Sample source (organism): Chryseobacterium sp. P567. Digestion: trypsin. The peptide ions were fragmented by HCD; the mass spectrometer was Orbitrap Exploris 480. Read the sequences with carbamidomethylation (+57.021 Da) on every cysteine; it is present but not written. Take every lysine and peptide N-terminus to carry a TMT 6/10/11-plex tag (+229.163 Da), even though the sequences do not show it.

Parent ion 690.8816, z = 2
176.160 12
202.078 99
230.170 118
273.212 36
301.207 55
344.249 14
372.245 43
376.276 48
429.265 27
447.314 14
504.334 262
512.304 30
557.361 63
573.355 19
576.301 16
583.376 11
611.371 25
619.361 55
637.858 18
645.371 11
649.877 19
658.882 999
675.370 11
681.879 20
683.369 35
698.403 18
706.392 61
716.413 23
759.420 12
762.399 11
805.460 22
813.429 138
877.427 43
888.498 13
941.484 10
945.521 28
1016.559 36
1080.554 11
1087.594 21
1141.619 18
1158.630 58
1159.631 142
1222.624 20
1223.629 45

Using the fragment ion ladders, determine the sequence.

Precursor at m/z 690.8816 and 2+, hence neutral mass 1379.749 Da.

Reading from the C-terminal end, the y series starts at water plus a proton (19.018):
y1 376.276: +357.258 = K(+229.16)
y2 447.314: +71.038 = A
y3 504.334: +57.020 = G
y4 619.361: +115.027 = a mass that would fit D
y5 706.392: +87.031 = S
y6 805.460: +99.068 = V
y 1080.554: +275.094 = a gap that fits M(+15.99) + Q (order open)
The last y ion falls 300.20 short of MH+, which corresponds to A with the terminal +229.16

The b ions, taken from the N-terminus, build up from a proton (1.007):
b1 301.207: +300.200 = A with the terminal +229.16
b2 372.245: +71.038 = A
b3 429.265: +57.020 = G
b4 576.301: +147.036 = M(+15.99)
b5 675.370: +99.069 = V
b6 762.399: +87.029 = S
b7 877.427: +115.028 = a mass that would fit D
From the final b ion to the whole peptide (MH+ minus water): 485.32 = a gap that fits K(+229.16) + Q (order open)

From these steps alone: AAGM[Oxidation]VS[115.028 Da]GAK.

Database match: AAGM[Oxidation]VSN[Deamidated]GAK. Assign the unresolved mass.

N[Deamidated] accounts for the 115.028 gap (calc. 115.027).
Whole peptide: calculated 1379.748 Da, measured 1379.749.

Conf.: high, 99%
Peak labels: 230.170: whole tag | 273.212: a1 | 301.207: b1 | 344.249: a2 | 372.245: b2 | 376.276: y1 | 429.265: b3 | 447.314: y2 | 504.334: y3 | 512.304: b4-CH4SO | 576.301: b4 | 611.371: b5-CH4SO | 619.361: y4 | 658.882: precursor-CH4SO²⁺ | 675.370: b5 | 681.879: precursor-H2O²⁺ | 698.403: b6-CH4SO | 706.392: y5 | 762.399: b6 | 805.460: y6 | 813.429: b7-CH4SO | 877.427: b7 | 888.498: y7-CH4SO | 941.484: b9-CH4SO | 945.521: y8-CH4SO | 1016.559: y9-CH4SO | 1080.554: y9